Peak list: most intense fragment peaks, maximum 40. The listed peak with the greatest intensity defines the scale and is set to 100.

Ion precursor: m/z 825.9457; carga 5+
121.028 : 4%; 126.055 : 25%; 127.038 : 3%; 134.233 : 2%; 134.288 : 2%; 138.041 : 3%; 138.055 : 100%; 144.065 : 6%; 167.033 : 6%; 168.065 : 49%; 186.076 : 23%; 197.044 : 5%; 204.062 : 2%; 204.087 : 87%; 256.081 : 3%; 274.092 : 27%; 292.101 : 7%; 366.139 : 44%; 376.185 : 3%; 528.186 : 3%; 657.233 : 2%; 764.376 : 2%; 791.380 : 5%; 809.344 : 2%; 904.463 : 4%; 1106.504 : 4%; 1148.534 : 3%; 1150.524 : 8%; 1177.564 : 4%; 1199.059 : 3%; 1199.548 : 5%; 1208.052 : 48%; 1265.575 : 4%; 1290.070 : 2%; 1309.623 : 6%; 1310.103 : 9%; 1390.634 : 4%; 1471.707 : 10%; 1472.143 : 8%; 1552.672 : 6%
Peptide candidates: not identified
Observed mass: 4124.692 Da

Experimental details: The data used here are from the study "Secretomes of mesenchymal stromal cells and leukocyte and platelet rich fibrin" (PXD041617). The sample was sourced from Homo sapiens. Sample details: material: L-PRF conditioned medium; extract: conditioned medium, 3 kDa ultrafiltration. Proteolysis was carried out with trypsin. Fragment spectra were generated by HCD and measured on LTQ Orbitrap Elite.